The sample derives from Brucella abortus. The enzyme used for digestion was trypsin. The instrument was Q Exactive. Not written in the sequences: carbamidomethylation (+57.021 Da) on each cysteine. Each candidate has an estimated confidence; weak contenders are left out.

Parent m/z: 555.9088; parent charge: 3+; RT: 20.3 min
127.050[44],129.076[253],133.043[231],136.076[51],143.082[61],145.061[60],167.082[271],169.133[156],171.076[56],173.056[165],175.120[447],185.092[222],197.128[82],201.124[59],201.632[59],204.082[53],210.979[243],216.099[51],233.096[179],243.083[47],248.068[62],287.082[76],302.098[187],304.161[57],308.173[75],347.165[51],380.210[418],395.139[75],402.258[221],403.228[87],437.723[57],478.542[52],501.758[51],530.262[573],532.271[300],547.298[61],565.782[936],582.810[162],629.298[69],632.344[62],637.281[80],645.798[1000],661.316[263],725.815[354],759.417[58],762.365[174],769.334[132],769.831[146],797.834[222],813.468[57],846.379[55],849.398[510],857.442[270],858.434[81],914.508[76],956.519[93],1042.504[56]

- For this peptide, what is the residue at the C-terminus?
  R, arginine.

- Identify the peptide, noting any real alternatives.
  AGSCCAGQDIEDARR
Confidence in the match: confident, 99%
Alternative assignments: nothing close

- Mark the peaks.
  {"y11(2+)": 645.80, "y10(2+)": 565.78, "y9(2+)": 530.26, "y1": 175.12, "y6(2+)": 380.21, "y12(2+)": 725.82, "immonium C(cam)": 133.04, "y14(2+)": 797.83, "y3": 402.26, "y13(2+) 13C": 769.83, "y13(2+)": 769.33, "y11-NH3(2+)": 637.28, "y5-NH3": 629.30, "GS internal": 145.06, "y3(2+)": 201.63, "y6": 759.42, "y7(2+)": 437.72, "y9-NH3": 1042.50, "b3": 216.10, "y8(2+)": 501.76, "GS-H2O internal": 127.05}
Probably mixed in: EMSTEEVER, charge 2, m/z 555.24; its peaks: y2 304.16, y3 403.23, y4 532.27, y5 661.32, y6 762.37, y7 849.40